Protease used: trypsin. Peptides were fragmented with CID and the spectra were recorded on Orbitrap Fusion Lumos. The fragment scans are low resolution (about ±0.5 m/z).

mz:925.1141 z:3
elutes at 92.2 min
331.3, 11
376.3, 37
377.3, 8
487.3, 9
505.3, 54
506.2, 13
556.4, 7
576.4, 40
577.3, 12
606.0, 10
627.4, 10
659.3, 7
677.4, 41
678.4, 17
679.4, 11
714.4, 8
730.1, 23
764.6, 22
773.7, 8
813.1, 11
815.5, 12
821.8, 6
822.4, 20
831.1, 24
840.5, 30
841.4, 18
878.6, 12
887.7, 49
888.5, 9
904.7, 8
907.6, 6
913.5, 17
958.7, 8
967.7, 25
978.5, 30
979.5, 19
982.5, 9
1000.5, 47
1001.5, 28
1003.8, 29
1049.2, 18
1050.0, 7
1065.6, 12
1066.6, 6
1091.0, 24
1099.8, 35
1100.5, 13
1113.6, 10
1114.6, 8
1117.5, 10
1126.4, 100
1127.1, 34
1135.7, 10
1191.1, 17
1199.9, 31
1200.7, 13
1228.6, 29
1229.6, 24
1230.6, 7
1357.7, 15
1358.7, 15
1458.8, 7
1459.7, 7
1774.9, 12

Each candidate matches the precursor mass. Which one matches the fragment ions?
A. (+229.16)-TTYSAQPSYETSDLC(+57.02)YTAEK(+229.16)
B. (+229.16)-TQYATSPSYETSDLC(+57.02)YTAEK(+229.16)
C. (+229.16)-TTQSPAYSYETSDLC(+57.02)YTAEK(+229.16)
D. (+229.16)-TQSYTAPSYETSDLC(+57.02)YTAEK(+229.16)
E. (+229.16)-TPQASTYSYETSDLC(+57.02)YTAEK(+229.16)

(+229.16)-TPQASTYSYETSDLC(+57.02)YTAEK(+229.16), candidate E. Count of matched b and y ions: 14 for A, 14 for B, 16 for C, 16 for D and 18 for E.

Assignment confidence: 0.99
Fragment matches: y2 = 505.3, b14(2+) = 887.7, y6 = 1000.5, y4 = 677.4, y3 = 576.4, y1 = 376.3, b17(2+) = 1099.8, b19(2+) = 1199.9, b7 = 978.5, y5 = 840.5, y8 or b9 = 1228.6, y6 isotope = 1001.5, b15(2+) = 967.7, b13(2+) = 831.1, b11(2+) = 730.1, b12-H2O(2+) or y11-H2O(2+) = 764.6, b7 isotope = 979.5, y5 isotope = 841.4, b16(2+) = 1049.2, y4 isotope = 678.4, b10 isotope = 1358.7, b10 = 1357.7, a9 = 1200.7, y17-H2O(2+) = 1100.5, y2 isotope = 506.2, b8 = 1065.6, b14-H2O(2+) = 878.6, b6 = 815.5, y3 isotope = 577.3, b1 = 331.3, b4 = 627.4, y7 = 1113.6, y6-H2O = 982.5, y2-H2O = 487.3, b5 = 714.4, y1 isotope = 377.3, y7 isotope = 1114.6, b15-H2O(2+) = 958.7, b11 isotope = 1459.7, y4-H2O = 659.3, b11 = 1458.8, b3 = 556.4, b13-H2O(2+) = 821.8, b8 isotope = 1066.6